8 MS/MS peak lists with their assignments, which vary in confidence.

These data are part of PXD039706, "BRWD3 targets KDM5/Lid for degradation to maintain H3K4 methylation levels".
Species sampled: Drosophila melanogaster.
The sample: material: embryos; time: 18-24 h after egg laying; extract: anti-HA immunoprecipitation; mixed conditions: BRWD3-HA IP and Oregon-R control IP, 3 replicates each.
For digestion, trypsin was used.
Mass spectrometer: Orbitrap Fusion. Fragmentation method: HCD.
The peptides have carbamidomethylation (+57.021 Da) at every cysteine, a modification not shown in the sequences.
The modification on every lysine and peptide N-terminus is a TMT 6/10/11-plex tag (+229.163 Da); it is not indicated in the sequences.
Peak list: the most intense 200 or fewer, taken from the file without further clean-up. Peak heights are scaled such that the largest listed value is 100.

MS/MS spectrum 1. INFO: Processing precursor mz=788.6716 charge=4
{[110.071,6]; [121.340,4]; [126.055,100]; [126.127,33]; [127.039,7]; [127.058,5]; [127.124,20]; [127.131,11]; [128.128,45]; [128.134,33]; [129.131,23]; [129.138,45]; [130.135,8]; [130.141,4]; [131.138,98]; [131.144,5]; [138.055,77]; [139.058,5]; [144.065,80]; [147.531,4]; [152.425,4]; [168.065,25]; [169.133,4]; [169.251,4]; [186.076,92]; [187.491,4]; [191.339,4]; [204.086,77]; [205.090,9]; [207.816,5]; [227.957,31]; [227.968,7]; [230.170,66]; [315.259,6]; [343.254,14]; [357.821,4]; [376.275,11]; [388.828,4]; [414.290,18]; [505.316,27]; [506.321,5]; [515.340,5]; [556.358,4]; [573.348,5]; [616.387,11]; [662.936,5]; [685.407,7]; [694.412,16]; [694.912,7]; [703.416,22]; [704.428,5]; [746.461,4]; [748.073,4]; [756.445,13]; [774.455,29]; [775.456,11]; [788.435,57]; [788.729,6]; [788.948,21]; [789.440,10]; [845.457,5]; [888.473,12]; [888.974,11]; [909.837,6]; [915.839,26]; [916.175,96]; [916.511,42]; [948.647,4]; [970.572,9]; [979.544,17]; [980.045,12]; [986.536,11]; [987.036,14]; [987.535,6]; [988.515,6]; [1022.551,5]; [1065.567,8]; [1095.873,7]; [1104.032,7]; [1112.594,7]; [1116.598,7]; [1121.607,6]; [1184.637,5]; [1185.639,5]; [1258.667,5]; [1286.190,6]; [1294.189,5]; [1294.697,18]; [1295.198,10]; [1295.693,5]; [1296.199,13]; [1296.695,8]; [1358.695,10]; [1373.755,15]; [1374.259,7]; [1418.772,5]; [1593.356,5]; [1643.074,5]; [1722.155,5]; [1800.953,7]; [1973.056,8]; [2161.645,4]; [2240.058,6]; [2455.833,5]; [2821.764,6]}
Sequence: LATTSAPVSGEDELKPADEK with O-linked sugar of composition HexNAc2 (+406.159 Da); the site is not settled
Posterior probability: 0.90
Annotated peaks:
126.127	reporter
127.124	reporter
127.131	reporter
128.128	reporter
128.134	reporter
129.131	reporter
129.138	reporter
130.135	reporter
130.141	reporter
131.138	reporter
131.144	reporter
138.055	ox HexNAc fragment
139.058	ox HexNAc fragment isotope
144.065	ox HexNAc fragment
168.065	ox HexNAc-2H2O
186.076	ox HexNAc-H2O
204.086	ox HexNAc
205.090	ox HexNAc isotope
230.170	cleaved tag
315.259	a1
343.254	b1
376.275	y1
414.290	b2
505.316	y2
506.321	y2 isotope
515.340	b3
573.348	y6 2+
616.387	b4
685.407	b5-H2O
694.412	y8 2+
694.912	y8 2+ isotope
703.416	b5
746.461	a6
756.445	b6-H2O
774.455	b6
775.456	b6 isotope
888.473	y12 2+
888.974	y12 2+ isotope
915.839	Y0 3+
970.572	b8
979.544	b15 2+
980.045	b15 2+ isotope
986.536	y14 2+
987.036	y14 2+ isotope
987.535	y14 2+ 2nd isotope
1065.567	y16 2+
1112.594	b18-NH3 2+
1358.695	b12

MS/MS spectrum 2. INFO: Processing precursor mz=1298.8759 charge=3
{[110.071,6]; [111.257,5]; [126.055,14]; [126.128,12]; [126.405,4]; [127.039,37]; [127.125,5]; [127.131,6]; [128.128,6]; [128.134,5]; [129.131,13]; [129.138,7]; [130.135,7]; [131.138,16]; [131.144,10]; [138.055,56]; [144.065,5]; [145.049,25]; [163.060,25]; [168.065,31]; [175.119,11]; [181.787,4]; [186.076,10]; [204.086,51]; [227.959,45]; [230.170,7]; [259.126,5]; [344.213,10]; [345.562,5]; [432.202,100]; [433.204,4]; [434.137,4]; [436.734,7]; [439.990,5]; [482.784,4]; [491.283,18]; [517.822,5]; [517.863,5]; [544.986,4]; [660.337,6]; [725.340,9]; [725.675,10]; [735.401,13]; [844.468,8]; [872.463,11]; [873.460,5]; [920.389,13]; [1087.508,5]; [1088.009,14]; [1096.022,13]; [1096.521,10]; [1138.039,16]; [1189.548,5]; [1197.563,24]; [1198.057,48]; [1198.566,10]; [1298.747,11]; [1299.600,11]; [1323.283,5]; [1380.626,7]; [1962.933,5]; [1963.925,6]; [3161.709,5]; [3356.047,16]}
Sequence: NFPFHWN[Glycan:HexNAc2Hex8]VTGASGDPCR picked at isotope +1
Posterior probability: 0.90
Order taken from the database: P3-F4, W6-V8, T9-D14, P15-C16
Annotated peaks:
110.071	imm H
126.128	reporter
127.125	reporter
127.131	reporter
128.128	reporter
128.134	reporter
129.131	reporter
129.138	reporter
130.135	reporter
131.138	reporter
131.144	reporter
138.055	ox HexNAc fragment
144.065	ox HexNAc fragment
168.065	ox HexNAc-2H2O
175.119	y1
186.076	ox HexNAc-H2O
204.086	ox HexNAc
230.170	cleaved tag
344.213	b1
432.202	y3
433.204	y3 isotope
436.734	b5 2+
491.283	b2
735.401	b4
844.468	a5
872.463	b5
873.460	b5 isotope
920.389	y9
1096.022	Y0 2+
1096.521	Y0 2+ isotope
1197.563	Y1 2+
1198.057	Y1 2+ isotope
1198.566	Y1 2+ 2nd isotope

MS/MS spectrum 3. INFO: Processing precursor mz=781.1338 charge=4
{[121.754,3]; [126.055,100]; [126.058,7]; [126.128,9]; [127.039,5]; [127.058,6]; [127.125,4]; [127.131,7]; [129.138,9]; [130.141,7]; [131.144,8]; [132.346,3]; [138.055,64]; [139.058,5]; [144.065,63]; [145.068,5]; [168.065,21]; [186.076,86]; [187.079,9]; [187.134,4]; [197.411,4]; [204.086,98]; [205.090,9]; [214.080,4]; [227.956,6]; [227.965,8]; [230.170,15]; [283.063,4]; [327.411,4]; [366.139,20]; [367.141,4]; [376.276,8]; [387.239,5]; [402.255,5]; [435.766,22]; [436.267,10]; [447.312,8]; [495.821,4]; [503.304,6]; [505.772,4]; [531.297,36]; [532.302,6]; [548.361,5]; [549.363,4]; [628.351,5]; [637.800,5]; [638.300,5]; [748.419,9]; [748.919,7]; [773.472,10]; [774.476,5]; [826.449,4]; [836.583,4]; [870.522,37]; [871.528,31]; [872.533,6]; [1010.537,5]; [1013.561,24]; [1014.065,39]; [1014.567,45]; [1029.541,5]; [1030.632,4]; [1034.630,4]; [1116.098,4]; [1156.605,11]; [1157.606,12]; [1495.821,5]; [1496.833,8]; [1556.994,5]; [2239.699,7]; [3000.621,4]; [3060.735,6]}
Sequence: ATEPPTTTQPPQTAK + O-linked sugar of composition HexNAc3Hex3 (+1095.397 Da) (site open)
Posterior probability: 0.90
Annotated peaks:
126.128	reporter
127.125	reporter
127.131	reporter
129.138	reporter
130.141	reporter
131.144	reporter
138.055	ox HexNAc fragment
139.058	ox HexNAc fragment isotope
144.065	ox HexNAc fragment
145.068	ox HexNAc fragment isotope
168.065	ox HexNAc-2H2O
186.076	ox HexNAc-H2O
187.079	ox HexNAc-H2O isotope
204.086	ox HexNAc
205.090	ox HexNAc isotope
230.170	cleaved tag
366.139	ox HexHexNAc
367.141	ox HexHexNAc isotope
376.276	y1
387.239	y5 2+
402.255	b2
435.766	y6 2+
436.267	y6 2+ isotope
447.312	y2
503.304	a3
531.297	b3
532.302	b3 isotope
548.361	y3
628.351	b4
748.419	y12 2+
748.919	y12 2+ isotope
773.472	y5
774.476	y5 isotope
826.449	b6
870.522	y6
871.528	y6 isotope
872.533	y6 2nd isotope
1010.537	b8-H2O
1013.561	Y0 2+
1014.065	Y0 2+ isotope
1014.567	Y0 2+ 2nd isotope
1156.605	b9
1157.606	b9 isotope
1495.821	y12
1496.833	y12 isotope

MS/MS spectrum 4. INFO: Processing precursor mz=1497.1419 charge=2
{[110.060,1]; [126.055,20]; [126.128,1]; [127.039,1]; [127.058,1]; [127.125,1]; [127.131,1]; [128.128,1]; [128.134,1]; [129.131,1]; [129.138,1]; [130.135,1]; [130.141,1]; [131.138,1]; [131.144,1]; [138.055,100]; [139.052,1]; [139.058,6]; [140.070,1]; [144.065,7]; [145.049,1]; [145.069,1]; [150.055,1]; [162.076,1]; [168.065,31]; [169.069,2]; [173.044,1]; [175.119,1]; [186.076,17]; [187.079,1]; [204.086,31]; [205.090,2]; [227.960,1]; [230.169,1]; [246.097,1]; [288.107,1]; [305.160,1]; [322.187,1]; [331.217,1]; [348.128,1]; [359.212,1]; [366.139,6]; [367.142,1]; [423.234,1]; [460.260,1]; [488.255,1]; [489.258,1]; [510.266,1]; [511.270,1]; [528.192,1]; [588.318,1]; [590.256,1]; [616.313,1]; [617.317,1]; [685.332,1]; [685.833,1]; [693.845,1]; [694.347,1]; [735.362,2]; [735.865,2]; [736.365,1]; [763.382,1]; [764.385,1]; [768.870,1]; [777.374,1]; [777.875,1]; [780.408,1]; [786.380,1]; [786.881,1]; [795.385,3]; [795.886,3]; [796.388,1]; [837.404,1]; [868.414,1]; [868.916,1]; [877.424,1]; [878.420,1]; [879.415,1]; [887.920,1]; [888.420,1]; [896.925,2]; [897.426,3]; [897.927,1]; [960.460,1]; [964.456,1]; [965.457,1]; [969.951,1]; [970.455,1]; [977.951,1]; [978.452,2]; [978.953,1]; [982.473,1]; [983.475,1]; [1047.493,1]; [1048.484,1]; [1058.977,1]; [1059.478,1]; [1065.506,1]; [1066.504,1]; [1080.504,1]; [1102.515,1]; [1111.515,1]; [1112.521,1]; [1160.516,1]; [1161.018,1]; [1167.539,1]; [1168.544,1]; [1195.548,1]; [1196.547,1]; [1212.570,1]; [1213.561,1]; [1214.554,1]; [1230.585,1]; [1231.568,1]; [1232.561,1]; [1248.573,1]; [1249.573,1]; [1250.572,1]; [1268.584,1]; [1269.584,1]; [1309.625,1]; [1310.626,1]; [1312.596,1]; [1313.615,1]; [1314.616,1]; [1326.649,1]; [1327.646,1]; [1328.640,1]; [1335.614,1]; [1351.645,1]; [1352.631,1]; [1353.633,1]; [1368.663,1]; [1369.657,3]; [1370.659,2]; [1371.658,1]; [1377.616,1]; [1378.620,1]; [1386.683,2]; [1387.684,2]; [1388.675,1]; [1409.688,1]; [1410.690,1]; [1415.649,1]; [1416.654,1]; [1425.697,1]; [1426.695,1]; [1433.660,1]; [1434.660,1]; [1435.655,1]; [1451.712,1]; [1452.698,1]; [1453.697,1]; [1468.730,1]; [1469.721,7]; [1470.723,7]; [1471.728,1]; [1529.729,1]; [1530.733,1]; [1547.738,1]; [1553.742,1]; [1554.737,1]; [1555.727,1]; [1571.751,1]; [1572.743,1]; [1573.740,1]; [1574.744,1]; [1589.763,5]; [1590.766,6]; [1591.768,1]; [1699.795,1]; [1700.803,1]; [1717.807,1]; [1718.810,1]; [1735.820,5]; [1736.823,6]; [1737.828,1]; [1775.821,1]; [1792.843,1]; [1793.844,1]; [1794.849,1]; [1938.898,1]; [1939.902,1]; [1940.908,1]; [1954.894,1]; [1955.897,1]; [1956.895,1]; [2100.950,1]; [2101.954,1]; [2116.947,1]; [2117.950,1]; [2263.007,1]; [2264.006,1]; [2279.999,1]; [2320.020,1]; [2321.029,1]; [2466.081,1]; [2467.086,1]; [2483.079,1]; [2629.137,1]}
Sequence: no reliable match

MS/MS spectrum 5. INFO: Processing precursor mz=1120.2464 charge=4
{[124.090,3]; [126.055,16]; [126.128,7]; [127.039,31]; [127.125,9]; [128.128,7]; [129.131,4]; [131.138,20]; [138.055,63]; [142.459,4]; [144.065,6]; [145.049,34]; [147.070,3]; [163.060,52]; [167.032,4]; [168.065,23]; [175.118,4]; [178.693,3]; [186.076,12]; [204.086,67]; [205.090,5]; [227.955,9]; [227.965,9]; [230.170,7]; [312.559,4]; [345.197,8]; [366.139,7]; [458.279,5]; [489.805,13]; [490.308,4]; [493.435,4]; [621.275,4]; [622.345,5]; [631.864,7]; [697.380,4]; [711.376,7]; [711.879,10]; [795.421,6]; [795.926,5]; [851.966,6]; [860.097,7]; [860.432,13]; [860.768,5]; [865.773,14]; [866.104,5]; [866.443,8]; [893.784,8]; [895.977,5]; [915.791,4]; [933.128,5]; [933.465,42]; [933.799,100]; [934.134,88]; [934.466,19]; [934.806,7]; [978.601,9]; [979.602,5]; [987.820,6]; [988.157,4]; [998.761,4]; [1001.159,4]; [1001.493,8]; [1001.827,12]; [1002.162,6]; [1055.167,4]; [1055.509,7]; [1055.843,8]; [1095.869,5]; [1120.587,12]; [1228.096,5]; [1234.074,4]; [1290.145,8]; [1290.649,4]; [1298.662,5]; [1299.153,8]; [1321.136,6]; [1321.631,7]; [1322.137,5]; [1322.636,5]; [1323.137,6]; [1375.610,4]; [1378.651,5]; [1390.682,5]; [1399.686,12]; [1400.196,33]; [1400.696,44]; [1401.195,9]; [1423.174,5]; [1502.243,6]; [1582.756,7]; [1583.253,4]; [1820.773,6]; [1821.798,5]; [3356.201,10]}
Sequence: DIYKPGECPALSANASGCAR carrying about 1882 Da of N-glycan of unsettled composition, taking the precursor as the M+1 isotope peak
Posterior probability: 0.90
Annotated peaks:
126.128	reporter
127.125	reporter
128.128	reporter
129.131	reporter
131.138	reporter
138.055	ox HexNAc fragment
144.065	ox HexNAc fragment
168.065	ox HexNAc-2H2O
175.118	y1
186.076	ox HexNAc-H2O
204.086	ox HexNAc
205.090	ox HexNAc isotope
230.170	cleaved tag
345.197	b1
366.139	ox HexHexNAc
458.279	b2
489.805	b4 2+
490.308	b4 2+ isotope
621.275	y6
711.376	b8 2+
711.879	b8 2+ isotope
795.421	b10 2+
795.926	b10 2+ isotope
851.966	b11 2+
865.773	Y0 3+
866.104	Y0 3+ isotope
866.443	Y0 3+ 2nd isotope
933.465	Y1 3+
933.799	Y1 3+ isotope
934.134	Y1 3+ 2nd isotope
934.466	Y1 3+ 3rd isotope
978.601	b4
979.602	b4 isotope
1001.159	Y2 3+
1001.493	Y2 3+ isotope
1001.827	Y2 3+ 2nd isotope
1002.162	Y2 3+ 3rd isotope
1055.167	Y3 3+
1055.509	Y3 3+ isotope
1055.843	Y3 3+ 2nd isotope
1399.686	Y1 2+
1400.196	Y1 2+ isotope
1400.696	Y1 2+ 2nd isotope
1401.195	Y1 2+ 3rd isotope

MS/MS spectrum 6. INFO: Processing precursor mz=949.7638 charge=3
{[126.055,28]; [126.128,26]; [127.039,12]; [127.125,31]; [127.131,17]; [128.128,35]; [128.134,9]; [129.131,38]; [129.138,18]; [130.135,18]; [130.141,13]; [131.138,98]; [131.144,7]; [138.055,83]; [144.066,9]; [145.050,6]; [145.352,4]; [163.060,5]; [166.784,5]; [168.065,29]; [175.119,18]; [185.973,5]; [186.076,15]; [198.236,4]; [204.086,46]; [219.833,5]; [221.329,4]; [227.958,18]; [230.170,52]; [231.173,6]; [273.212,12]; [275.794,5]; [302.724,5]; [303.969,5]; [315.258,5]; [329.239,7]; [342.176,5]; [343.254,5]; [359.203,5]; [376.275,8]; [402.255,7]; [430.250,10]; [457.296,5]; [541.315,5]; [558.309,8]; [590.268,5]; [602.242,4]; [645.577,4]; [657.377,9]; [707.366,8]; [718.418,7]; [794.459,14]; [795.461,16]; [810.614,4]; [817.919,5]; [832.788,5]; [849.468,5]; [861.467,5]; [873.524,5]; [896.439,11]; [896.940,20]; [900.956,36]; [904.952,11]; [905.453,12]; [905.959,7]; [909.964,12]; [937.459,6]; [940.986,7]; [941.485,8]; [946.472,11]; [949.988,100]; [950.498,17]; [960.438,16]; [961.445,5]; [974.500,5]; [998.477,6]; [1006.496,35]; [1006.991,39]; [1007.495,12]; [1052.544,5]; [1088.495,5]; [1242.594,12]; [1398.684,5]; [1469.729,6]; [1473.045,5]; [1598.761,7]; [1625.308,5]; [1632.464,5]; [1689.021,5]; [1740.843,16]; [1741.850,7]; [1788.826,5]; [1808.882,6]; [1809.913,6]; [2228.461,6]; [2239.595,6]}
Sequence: LNYTQPLCACPSR with an N-glycan of about 1038 Da, composition not settled
Posterior probability: 0.90
Annotated peaks:
126.128	reporter
127.125	reporter
127.131	reporter
128.128	reporter
128.134	reporter
129.131	reporter
129.138	reporter
130.135	reporter
130.141	reporter
131.138	reporter
131.144	reporter
138.055	ox HexNAc fragment
144.066	ox HexNAc fragment
168.065	ox HexNAc-2H2O
175.119	y1
186.076	ox HexNAc-H2O
204.086	ox HexNAc
230.170	cleaved tag
231.173	cleaved tag isotope
315.258	a1
342.176	y3-NH3
343.254	b1
359.203	y3
457.296	b2
590.268	y5
602.242	internal PLCAC
849.468	b5
904.952	Y0 2+
905.453	Y0 2+ isotope
905.959	Y0 2+ 2nd isotope
960.438	y8
961.445	y8 isotope
1006.496	Y1 2+
1006.991	Y1 2+ isotope
1007.495	Y1 2+ 2nd isotope
1088.495	y9
1808.882	Y0

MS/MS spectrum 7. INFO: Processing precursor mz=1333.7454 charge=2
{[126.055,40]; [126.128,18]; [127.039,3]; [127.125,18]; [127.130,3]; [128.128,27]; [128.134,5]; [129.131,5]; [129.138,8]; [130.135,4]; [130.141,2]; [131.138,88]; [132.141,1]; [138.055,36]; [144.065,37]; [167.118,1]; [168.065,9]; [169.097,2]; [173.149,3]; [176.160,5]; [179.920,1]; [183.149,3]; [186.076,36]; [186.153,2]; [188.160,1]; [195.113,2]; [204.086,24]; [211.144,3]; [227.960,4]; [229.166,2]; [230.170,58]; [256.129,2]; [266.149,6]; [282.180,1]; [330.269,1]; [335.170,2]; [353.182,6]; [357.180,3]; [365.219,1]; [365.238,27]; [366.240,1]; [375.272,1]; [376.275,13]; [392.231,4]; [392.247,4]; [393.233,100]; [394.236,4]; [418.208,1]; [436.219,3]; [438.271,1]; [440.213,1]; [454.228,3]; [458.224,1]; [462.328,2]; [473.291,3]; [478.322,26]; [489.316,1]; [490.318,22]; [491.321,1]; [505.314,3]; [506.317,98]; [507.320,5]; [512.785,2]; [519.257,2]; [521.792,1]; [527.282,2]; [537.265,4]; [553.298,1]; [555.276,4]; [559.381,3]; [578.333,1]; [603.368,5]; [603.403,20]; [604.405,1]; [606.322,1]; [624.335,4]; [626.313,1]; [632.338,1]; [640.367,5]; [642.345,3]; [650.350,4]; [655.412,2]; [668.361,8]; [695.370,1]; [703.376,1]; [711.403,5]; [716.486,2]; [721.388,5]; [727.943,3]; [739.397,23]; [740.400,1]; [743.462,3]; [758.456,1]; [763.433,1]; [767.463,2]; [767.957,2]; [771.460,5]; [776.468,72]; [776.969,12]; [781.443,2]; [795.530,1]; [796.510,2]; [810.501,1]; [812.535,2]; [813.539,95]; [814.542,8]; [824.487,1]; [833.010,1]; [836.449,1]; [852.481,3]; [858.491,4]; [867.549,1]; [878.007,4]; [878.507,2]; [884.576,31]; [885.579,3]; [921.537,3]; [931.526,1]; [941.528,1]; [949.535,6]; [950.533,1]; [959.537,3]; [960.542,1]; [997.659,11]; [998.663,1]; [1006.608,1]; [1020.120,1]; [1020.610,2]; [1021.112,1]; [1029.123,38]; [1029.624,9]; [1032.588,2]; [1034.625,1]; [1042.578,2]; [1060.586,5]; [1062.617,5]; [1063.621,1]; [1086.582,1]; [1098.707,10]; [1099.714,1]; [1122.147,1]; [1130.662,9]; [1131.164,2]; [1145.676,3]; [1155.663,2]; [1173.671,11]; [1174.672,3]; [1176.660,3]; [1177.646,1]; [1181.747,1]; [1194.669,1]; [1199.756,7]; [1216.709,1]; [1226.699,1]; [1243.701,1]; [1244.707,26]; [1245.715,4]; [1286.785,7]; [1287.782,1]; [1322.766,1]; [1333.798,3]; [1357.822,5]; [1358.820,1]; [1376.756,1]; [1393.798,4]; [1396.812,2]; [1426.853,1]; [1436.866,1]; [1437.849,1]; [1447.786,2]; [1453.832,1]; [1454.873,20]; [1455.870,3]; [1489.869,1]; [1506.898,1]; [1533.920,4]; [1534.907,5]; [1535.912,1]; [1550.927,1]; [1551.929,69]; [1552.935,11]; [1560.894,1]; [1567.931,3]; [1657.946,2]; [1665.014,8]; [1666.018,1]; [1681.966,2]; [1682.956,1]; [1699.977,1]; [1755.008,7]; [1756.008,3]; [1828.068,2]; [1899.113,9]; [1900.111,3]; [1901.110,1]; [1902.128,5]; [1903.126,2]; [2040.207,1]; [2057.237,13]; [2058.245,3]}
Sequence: YLPPASTTLAPIINK with O-linked sugar of composition HexNAc3 (+609.238 Da) (unlocalised)
Posterior probability: 0.90
Annotated peaks:
126.128	reporter
127.125	reporter
127.130	reporter
128.128	reporter
128.134	reporter
129.131	reporter
129.138	reporter
130.135	reporter
130.141	reporter
131.138	reporter
132.141	reporter isotope
138.055	ox HexNAc fragment
144.065	ox HexNAc fragment
167.118	internal PP-CO
168.065	ox HexNAc-2H2O
169.097	internal PA
183.149	internal LP-CO
186.076	ox HexNAc-H2O
195.113	internal PP
204.086	ox HexNAc
211.144	internal LP
230.170	cleaved tag
256.129	internal PAS
266.149	internal PPA
282.180	internal LAP
353.182	internal PPAS
365.238	a1
366.240	a1 isotope
376.275	y1
393.233	b1
394.236	b1 isotope
438.271	internal PIIN
454.228	internal PPAST
458.224	internal PASTT
473.291	y2-NH3
478.322	a2
490.318	y2
491.321	y2 isotope
506.317	b2
507.320	b2 isotope
555.276	internal PPASTT
603.368	b3
603.403	y3
604.405	y3 isotope
716.486	y4
727.943	y12 2+
743.462	a5
767.957	y13-NH3 2+
771.460	b5
776.468	y13 2+
776.969	y13 2+ isotope
796.510	y5-NH3
813.539	y5
814.542	y5 isotope
858.491	b6
884.576	y6
885.579	y6 isotope
959.537	b7
960.542	b7 isotope
997.659	y7
998.663	y7 isotope
1029.123	Y0 2+
1029.624	Y0 2+ isotope
1032.588	a8
1042.578	b8-H2O
1060.586	b8
1098.707	y8
1099.714	y8 isotope
1130.662	Y1 2+
1131.164	Y1 2+ isotope
1145.676	a9
1155.663	b9-H2O
1173.671	b9
1174.672	b9 isotope
1199.756	y9
1216.709	a10
1244.707	b10
1245.715	b10 isotope
1286.785	y10
1287.782	y10 isotope
1357.822	y11
1358.820	y11 isotope
1533.920	y13-H2O
1534.907	y13-NH3
1535.912	y13-NH3 isotope
1551.929	y13
1552.935	y13 isotope
1567.931	b13
1665.014	y14
1666.018	y14 isotope
1681.966	b14
1682.956	b14 isotope
2057.237	Y0
2058.245	Y0 isotope

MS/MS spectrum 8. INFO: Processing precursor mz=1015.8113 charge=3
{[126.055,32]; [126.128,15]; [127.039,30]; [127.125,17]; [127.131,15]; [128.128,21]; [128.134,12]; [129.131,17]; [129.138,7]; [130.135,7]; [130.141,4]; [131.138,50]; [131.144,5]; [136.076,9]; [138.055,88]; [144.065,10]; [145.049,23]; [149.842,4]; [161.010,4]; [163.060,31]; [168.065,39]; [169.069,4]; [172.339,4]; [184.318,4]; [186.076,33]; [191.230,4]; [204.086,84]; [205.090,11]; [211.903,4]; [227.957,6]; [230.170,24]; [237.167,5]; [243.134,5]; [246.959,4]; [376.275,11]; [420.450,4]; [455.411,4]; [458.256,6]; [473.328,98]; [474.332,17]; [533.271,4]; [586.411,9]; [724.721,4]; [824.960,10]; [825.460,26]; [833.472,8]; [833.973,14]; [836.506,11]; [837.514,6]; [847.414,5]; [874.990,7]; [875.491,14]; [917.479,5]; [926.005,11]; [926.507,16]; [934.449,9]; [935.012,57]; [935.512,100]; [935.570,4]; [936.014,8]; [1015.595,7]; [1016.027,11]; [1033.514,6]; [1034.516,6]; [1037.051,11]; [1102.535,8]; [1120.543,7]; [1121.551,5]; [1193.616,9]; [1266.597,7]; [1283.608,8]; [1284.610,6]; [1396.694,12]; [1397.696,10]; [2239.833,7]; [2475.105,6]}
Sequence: GGN[Glycan:HexNAc2Hex6]WSVSYIPK picked at isotope +1
Posterior probability: 0.90
Order taken from the database: G1-N3, W4-S5, S7-Y8
Annotated peaks:
126.128	reporter
127.125	reporter
127.131	reporter
128.128	reporter
128.134	reporter
129.131	reporter
129.138	reporter
130.135	reporter
130.141	reporter
131.138	reporter
131.144	reporter
136.076	imm Y
138.055	ox HexNAc fragment
144.065	ox HexNAc fragment
168.065	ox HexNAc-2H2O
169.069	ox HexNAc-2H2O isotope
186.076	ox HexNAc-H2O
204.086	ox HexNAc
205.090	ox HexNAc isotope
230.170	cleaved tag
237.167	y2 2+
376.275	y1
458.256	b3
473.328	y2
474.332	y2 isotope
586.411	y3
833.472	Y0 2+
833.973	Y0 2+ isotope
836.506	y5
837.514	y5 isotope
935.012	Y1 2+
935.512	Y1 2+ isotope
935.570	y6
936.014	Y1 2+ 2nd isotope
1193.616	b9